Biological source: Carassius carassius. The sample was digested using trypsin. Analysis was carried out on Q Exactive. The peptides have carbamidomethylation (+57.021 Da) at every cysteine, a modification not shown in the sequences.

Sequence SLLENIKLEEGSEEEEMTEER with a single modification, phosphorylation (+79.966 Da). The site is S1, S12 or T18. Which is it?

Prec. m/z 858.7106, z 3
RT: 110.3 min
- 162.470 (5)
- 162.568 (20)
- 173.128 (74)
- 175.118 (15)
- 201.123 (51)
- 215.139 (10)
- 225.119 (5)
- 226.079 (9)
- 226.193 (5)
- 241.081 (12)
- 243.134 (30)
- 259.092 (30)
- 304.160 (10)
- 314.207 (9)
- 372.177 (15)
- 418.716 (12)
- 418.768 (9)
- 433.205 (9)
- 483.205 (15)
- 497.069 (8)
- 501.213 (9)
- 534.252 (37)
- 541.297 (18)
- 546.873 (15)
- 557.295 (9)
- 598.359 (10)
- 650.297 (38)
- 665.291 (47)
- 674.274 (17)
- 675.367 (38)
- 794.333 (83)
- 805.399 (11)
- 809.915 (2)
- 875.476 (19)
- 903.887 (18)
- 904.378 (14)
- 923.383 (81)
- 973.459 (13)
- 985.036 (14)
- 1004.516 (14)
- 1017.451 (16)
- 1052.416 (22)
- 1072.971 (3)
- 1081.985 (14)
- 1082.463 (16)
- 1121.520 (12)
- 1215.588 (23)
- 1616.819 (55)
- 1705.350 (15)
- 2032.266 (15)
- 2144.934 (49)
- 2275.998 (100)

The signal assigned to y5 at 665.291, y6 at 794.333 and y7 at 923.383 is compatible with S12 and not with T18. S12 accounts for b2 at 201.123, b3 at 314.207 and b5 at 557.295, which S1 cannot do. The site is S12, that is, SLLENIKLEEGS(+79.97)EEEEMTEER.

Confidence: 99%
Fragment ions: a2 = 173.128, y1 = 175.118, b2 = 201.123, int(LE-CO) = 215.139, int(EE-H2O) = 241.081, int(LE) = 243.134, int(EE) = 259.092, y2 = 304.160, b3 = 314.207, int(LEE) = 372.177, y3 = 433.205, y4 = 534.252, b5 = 557.295, y5 = 665.291, y6 = 794.333, y15-H3PO4 2+ = 903.887, y7 = 923.383, y17-H3PO4 2+ = 1017.451, y8 = 1052.416